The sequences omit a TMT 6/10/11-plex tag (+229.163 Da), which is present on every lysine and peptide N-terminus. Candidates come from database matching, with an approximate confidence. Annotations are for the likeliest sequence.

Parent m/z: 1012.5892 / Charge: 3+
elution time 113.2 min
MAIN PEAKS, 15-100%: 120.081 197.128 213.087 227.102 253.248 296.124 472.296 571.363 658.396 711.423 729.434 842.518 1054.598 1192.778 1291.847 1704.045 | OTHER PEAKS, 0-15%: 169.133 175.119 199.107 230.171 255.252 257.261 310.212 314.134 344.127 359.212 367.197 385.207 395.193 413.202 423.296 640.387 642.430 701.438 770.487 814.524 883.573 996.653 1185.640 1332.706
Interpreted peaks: 175.119 is y1, 642.430 is y6, 770.487 is y7, 883.573 is y8, 996.653 is y9, 1192.778 is y11, 1291.847 is y12, 1704.045 is y16, 359.212 is b1, 472.296 is b2, 571.363 is b3, 658.396 is b4, 729.434 is b5, 842.518 is b6, 1054.598 is b8, 1185.640 is b9, 1332.706 is b10, 640.387 is b4-H2O, 711.423 is b5-H2O, 701.438 is a5, 814.524 is a6, 169.133 is int VP-CO, 197.128 is int VP, 199.107 is int PE-CO, 213.087 is int PD, 227.102 is int PE, 296.124 is int PES-H2O, 310.212 is int PVL, 314.134 is int PES, 344.127 is int PDM, 413.202 is int PESV, 423.296 is int PVLL, 120.081 is immonium F, 230.171 is tag ion
Sequence: ELVSALPDMFPESVVPVLLQAALLVR
Assignment confidence: very strong
Formula: C138[13C]4H236N31[15N]O38S | Monoisotopic mass: 3034.7344 Da | Observed mass: 3034.746 Da | Order taken from the database: P7-D8, P11-V14, P16-V17, A21-V25

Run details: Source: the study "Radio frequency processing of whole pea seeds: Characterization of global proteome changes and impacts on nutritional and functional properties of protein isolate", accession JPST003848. Source organism: Lathyrus oleraceus subsp. oleraceus. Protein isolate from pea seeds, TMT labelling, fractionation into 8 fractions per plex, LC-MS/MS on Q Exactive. Recorded for this sample: material: seed protein isolate. Protein digestion was performed with trypsin. For these measurements the instrument was Q Exactive.